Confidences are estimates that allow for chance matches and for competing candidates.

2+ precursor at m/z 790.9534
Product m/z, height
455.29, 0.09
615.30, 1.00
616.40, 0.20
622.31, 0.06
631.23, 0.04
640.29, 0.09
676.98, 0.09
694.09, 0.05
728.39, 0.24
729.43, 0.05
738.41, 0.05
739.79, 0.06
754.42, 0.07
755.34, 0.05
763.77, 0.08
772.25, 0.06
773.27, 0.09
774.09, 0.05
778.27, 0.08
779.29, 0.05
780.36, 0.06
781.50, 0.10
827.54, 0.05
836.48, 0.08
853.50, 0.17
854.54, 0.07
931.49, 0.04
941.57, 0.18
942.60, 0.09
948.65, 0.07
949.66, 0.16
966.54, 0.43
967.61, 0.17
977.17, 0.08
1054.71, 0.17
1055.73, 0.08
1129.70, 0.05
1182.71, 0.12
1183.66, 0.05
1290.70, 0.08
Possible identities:
1. DIGIQLNVIPQVSGK, 99%
PTMs: none
Molecular formula: C70H121N19O22
Precursor error: -0.7 ppm
Intensity explained: 74%
Bonds covered: 8 of 14
Neutral mass: 1579.892 Da
Labelled peaks: 615.30 -> y6 | 728.39 -> y7 | 827.54 -> y8 | 941.57 -> y9 | 1054.71 -> y10 | 1182.71 -> y11 | 676.98 -> y13++ | 640.29 -> b6 | 754.42 -> b7 | 853.50 -> b8 | 966.54 -> b9 | 1290.70 -> b12 | 622.31 -> b6-H2O | 836.48 -> b8-NH3 | 948.65 -> b9-H2O | 616.40 -> y6 iso1 | 729.43 -> y7 iso1 | 854.54 -> b8 iso1 | 942.60 -> y9 iso1 | 967.61 -> b9 iso1 | 1055.73 -> y10 iso1 | 1183.66 -> y11 iso1

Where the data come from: Metaproteomics of a methanogenic limonene-degrading enrichment culture containing Methanosaeta and the Omnitrophica (OP3) epibiont Candidatus Velamenicoccus archaeovorus, to study its predatory metabolism. Two replicate cultures were split by differential centrifugation into three cell fractions (10kS cells, 100S aggregates, 100S cells), each separated by SDS-PAGE into 10 gel slices. The digestion used trypsin. The peptide ions were fragmented by CID; the mass spectrometer was LTQ Orbitrap Velos. Low-resolution MS/MS; allow 0.5 m/z on fragment masses.